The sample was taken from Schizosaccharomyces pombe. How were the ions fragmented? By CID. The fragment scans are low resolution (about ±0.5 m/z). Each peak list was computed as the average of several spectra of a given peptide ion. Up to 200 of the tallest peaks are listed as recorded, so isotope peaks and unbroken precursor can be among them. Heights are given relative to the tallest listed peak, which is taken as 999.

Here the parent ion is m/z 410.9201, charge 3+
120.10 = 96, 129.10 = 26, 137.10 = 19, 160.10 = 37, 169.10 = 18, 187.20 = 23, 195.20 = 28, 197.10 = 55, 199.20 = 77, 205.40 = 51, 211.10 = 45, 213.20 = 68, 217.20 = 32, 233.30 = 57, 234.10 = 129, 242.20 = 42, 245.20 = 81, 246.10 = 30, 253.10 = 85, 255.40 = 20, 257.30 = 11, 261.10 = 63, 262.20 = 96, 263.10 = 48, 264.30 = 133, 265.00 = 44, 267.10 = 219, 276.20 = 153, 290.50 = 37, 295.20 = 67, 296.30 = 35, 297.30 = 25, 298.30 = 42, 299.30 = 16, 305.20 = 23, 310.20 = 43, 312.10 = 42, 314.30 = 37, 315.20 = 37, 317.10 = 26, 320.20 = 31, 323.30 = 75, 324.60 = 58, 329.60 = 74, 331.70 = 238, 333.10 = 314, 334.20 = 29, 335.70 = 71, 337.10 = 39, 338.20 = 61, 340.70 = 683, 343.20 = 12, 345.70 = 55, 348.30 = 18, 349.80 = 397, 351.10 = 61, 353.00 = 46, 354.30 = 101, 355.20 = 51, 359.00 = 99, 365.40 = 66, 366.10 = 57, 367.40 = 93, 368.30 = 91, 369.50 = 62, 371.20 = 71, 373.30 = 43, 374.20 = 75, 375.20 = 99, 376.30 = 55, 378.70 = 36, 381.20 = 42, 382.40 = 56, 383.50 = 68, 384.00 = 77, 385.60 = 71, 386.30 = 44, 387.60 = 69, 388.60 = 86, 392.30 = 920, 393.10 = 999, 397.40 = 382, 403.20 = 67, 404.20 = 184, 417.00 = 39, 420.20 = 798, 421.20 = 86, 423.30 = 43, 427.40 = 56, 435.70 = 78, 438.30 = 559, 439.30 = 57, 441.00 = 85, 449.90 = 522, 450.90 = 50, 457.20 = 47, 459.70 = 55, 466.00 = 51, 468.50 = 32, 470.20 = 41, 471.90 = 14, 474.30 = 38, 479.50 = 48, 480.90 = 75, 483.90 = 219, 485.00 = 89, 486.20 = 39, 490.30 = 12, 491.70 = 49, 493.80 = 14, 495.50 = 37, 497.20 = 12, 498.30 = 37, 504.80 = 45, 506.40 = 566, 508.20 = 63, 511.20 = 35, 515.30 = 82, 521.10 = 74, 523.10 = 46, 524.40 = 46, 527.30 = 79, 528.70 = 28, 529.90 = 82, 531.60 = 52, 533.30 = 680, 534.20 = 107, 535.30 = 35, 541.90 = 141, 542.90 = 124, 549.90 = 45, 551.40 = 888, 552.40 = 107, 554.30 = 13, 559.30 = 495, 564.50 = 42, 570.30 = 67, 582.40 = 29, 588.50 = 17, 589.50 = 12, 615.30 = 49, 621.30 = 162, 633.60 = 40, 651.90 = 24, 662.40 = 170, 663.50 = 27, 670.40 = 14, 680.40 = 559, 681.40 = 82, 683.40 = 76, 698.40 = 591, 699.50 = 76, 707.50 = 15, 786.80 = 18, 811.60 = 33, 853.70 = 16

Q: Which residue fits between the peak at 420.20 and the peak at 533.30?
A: Peak-to-peak difference 113.10; matches leucine or isoleucine (L/I), residue mass 113.08.

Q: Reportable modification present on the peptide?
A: No modifications to list.

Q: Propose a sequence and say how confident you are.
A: KLPVLFLSGEK (high)

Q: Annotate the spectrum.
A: y2 = 276.20; y3 = 333.10; y4 = 420.20; y5 = 533.30; y5 2+ = 267.10; y6 = 680.40; y6 2+ = 340.70; y7 2+ = 397.40; b2 = 242.20; b4 = 438.30; b5 = 551.40; b6 = 698.40; b6 2+ = 349.80; b7 = 811.60; b8 2+ = 449.90; y5-H2O = 515.30; y6-H2O = 662.40; y6-H2O 2+ = 331.70; b8-H2O 2+ = 441.00; imm F = 120.10; y4 iso1 = 421.20; b4 iso1 = 439.30; y5 iso1 = 534.20; b5 iso1 = 552.40; y6-H2O iso1 = 663.50; y6 iso1 = 681.40; b6 iso1 = 699.50

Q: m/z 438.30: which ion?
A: The identity of the m/z 438.30 peak is b4: the first 4 residues (KLPV), charge 1+.

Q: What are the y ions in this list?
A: y2, y3, y4, y5, y6 and y7.